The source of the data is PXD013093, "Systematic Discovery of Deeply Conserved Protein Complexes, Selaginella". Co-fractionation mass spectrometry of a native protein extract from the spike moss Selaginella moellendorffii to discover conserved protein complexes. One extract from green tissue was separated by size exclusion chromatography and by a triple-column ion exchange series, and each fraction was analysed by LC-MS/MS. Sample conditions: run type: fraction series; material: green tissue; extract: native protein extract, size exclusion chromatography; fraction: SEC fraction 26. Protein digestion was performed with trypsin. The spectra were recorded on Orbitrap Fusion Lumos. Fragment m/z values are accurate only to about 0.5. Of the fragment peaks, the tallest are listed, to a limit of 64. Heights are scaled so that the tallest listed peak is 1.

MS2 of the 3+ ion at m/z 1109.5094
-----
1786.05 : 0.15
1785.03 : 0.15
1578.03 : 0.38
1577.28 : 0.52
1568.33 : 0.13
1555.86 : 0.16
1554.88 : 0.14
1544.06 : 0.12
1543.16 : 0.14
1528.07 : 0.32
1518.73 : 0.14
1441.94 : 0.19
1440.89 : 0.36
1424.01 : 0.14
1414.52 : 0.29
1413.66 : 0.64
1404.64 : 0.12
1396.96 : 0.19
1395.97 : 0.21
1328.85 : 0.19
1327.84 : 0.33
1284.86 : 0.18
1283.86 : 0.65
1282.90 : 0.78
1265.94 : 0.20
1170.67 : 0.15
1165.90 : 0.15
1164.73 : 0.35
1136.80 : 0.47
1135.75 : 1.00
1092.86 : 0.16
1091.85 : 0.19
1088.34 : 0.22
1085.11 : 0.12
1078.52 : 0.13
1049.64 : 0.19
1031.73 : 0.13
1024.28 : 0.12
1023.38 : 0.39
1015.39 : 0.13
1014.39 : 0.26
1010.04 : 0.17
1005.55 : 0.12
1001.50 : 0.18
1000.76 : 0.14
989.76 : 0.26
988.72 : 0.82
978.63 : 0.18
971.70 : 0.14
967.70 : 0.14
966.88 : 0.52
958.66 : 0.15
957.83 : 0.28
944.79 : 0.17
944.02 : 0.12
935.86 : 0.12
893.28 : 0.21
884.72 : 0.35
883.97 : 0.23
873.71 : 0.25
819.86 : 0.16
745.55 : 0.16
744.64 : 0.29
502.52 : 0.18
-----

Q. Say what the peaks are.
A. y4 at 502.52, y6 at 744.64, y7 at 873.71, y8 at 988.72, y9 at 1135.75, y10 at 1282.90, y11 at 1395.97, y16(2+) at 1000.76, b9 at 978.63, b10 at 1049.64, b11 at 1164.73, b12 at 1327.84, b13 at 1440.89, b14 at 1554.88, b16 at 1785.03, b16(2+) at 893.28, b17(2+) at 966.88, b18(2+) at 1023.38, y8-NH3 at 971.70, b10-H2O at 1031.73, b17-H2O(2+) at 957.83, b18-H2O(2+) at 1014.39, y8 iso1 at 989.76, y9 iso1 at 1136.80, b11 iso1 at 1165.90, y10 iso1 at 1283.86, b12 iso1 at 1328.85, y11 iso1 at 1396.96, b13 iso1 at 1441.94, b16 iso1 at 1786.05

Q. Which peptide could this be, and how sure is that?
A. SLGNQDFTDADYLNTEFLFFDENQDLVR (prob. 0.99)

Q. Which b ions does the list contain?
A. b9, b10, b11, b12, b13, b14, b16, b17 and b18.